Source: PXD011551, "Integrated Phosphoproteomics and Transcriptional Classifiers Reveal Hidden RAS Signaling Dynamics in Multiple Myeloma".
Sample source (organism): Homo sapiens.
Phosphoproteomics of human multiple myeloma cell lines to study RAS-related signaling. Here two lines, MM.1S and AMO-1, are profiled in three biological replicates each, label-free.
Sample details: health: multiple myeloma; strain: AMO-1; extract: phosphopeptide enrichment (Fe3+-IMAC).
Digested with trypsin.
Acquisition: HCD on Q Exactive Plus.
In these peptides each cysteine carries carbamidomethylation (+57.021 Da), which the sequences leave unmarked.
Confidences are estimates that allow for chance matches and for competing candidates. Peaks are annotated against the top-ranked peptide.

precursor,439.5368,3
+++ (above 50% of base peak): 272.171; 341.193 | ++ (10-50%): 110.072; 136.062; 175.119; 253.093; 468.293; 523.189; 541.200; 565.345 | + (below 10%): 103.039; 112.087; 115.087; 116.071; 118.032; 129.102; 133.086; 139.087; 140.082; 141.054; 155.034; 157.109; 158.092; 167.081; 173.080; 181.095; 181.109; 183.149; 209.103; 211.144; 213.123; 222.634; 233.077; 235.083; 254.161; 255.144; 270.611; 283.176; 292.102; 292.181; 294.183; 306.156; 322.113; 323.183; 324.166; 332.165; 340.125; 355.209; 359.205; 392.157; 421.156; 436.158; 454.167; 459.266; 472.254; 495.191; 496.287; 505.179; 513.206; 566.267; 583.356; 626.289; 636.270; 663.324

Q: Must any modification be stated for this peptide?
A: Yes, as follows: phosphorylation on T10.

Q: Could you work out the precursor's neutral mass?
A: The calculation (m/z − 1.00728) × 3 returns 1315.589 Da.

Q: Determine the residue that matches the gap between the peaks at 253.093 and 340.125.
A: The gap comes to 87.032. The residue that fits is serine (S), residue mass 87.032.

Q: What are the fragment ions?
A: imm. H (110.072); imm. R-NH3 (112.087); y1-H2O+ (157.109); y1-NH3+ (158.092); y1+ (175.119); internal LP-CO (183.149); internal LP (211.144); b2-H2O+ (235.083); b2+ (253.093); y2-H2O+ (254.161); y2-NH3+ (255.144); y2+ (272.171); y5-H3PO4++ (283.176); b3-H2O+ (322.113); y5++ (332.165); b3+ (340.125); y3-H3PO4+ (355.209); internal PLT(+79.97) (392.157); b5-H2O+ (436.158); b5+ (454.167); y4-H3PO4+ (468.293); a6+ (513.206); b6-H2O+ (523.189); b6+ (541.200); y5-H3PO4+ (565.345); y4+ (566.267); b7-H2O+ (636.270); y5+ (663.324)

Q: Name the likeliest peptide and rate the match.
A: HDSGGSLPLT(+79.97)PR
Reliability: 99%

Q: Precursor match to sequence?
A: Calculation gives m/z 439.5380, hence an error of -2.7 ppm.

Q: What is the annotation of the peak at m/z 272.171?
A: The ion at m/z 272.171 is y2+, corresponding to the last 2 residues (PR), charge 1+.